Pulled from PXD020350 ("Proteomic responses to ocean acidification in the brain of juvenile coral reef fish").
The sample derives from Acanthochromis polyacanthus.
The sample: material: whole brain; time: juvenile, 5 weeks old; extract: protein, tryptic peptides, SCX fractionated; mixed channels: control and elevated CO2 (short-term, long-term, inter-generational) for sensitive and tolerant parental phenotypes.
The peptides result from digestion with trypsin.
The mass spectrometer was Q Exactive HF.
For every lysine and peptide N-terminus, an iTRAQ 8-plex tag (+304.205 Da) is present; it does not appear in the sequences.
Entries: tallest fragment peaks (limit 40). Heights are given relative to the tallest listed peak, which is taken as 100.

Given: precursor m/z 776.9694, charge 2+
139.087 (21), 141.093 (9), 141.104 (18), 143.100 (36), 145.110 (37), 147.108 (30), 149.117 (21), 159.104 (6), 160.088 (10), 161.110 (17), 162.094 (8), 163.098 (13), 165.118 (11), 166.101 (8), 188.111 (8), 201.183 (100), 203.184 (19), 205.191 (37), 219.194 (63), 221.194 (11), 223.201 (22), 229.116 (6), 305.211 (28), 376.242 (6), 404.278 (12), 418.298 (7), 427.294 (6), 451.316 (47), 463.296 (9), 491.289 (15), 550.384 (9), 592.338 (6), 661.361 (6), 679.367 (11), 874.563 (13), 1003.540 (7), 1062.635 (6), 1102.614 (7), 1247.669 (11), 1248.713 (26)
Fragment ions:
  451.316 y1
  550.384 y2
  874.563 y5
  1062.635 y7
  491.289 b1
  592.338 b2
  679.367 b3
  1003.540 b6
  1102.614 b7
  661.361 b3-H2O
  463.296 a1
  305.211 intact tag
Proposed peptide: WTSPQVVK [0.99]
Monoisotopic mass: 1551.9234 Da
Matched intensity: 22%
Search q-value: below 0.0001
Protein match: Multifunctional fusion protein (A0A3Q1FNP5)
Protein positions: 534-541
Taxon: Acanthochromis polyacanthus
Measured neutral mass: 1551.924 Da
Order taken from the database: P4-V6